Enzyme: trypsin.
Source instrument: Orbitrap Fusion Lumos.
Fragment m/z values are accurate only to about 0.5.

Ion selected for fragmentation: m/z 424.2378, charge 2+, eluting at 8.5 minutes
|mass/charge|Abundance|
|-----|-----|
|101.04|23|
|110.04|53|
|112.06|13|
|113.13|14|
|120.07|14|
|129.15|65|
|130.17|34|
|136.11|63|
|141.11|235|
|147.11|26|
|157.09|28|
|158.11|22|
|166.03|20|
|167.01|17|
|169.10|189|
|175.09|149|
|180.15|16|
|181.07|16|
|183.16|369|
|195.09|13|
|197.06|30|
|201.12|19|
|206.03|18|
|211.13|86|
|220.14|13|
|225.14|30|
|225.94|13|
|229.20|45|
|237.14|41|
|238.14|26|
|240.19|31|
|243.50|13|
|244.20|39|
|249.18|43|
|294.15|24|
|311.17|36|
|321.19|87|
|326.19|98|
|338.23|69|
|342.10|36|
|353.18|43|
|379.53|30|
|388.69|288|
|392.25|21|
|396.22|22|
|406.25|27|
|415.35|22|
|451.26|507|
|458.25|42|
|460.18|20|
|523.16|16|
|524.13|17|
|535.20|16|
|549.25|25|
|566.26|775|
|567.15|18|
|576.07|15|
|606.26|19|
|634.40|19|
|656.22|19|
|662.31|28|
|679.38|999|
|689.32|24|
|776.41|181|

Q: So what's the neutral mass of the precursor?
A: Taking the proton mass 1.00728 off the m/z and then multiplying by 2 gives 846.461 Da.

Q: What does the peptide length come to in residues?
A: It has 7 residues.

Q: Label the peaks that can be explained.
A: 679.38 y5, 566.26 y4, 451.26 y3, 388.69 y6++, 141.11 a2, 169.10 b2, 776.41 y6, 175.09 y1, 321.19 y2-NH3, 338.23 y2, 136.11 imm(Y), 662.31 y5-NH3, 157.09 y1-H2O, 549.25 y4-NH3, 415.35 precursor-H2O++, 567.15 y4 M+1

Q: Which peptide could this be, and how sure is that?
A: {"APLDLYR": 0.99}

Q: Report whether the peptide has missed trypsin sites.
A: No.

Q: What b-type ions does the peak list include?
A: b2.

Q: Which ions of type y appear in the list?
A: y1, y2, y3, y4, y5 and y6.